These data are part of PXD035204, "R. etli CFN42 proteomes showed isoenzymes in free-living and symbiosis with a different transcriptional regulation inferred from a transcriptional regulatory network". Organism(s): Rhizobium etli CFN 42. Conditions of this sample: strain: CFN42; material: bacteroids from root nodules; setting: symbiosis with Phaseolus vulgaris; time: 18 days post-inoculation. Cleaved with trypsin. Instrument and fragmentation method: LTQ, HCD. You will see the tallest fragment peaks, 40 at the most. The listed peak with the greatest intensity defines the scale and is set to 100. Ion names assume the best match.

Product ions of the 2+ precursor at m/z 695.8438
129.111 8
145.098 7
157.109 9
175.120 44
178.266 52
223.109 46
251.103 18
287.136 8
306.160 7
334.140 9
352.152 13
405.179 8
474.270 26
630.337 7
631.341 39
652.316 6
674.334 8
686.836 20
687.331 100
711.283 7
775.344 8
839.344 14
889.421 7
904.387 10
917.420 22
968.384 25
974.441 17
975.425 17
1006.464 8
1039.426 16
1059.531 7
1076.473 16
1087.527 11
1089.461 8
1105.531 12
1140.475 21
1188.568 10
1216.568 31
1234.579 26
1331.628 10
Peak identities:
175.120 → y1
474.270 → y4
1006.464 → y9
1105.531 → y10
1234.579 → y11
674.334 → b6
917.420 → b8
974.441 → b9
1087.527 → b10
1216.568 → b11
157.109 → y1-18
287.136 → y2-17
889.421 → a8
1059.531 → a10
1188.568 → a11
686.836 → prec-18(2+)
687.331 → prec-17(2+)
Rank 1: REVSAMNEGIER, probability 0.99
Elemental formula: C55H95N19O21S
Precursor mass error: +4.3 ppm
Matched intensity: 50%
Bonds covered: 8 of 11
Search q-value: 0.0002
Protein: Hypothetical conserved protein (RHE_CH02340, Q2K7R6)
Organism: Rhizobium etli
Precursor neutral mass: 1389.673 Da
Order taken from the database: S4-M6, N7-E8